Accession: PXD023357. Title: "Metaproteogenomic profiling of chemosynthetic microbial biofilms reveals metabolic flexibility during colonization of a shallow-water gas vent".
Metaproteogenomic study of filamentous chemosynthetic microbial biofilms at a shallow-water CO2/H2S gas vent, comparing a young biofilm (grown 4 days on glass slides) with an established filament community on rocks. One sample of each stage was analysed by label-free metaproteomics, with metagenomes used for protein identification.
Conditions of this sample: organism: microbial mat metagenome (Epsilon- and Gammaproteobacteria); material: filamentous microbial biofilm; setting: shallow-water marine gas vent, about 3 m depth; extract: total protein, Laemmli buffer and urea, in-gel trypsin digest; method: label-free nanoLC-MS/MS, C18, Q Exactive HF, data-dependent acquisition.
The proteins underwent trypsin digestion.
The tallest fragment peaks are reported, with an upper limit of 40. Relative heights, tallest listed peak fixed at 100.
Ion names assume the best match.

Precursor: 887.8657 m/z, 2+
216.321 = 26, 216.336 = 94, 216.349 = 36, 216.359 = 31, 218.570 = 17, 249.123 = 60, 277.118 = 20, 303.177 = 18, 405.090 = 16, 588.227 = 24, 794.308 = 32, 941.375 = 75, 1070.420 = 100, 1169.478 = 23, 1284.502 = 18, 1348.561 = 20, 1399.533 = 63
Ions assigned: 303.177: y3; 794.308: y7; 941.375: y8; 1070.420: y9; 1169.478: y10; 1284.502: y11; 1399.533: y12; 277.118: b2; 588.227: b5-H2O; 249.123: a2
Possible identities:
1. EFVDDVEFSC[Carbamidomethyl]EDAGR	firm, 99%
PTMs: carbamidomethylation on C10
Molecular formula: C74H107N19O30S
Calculated mass: 1773.7152 Da
Precursor mass error: +0.9 ppm
Backbone bonds with an ion: 8 of 14
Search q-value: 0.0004
Precursor neutral mass: 1773.717 Da
Order not shown by the fragments: E1-F2, S9-D12, A13-R15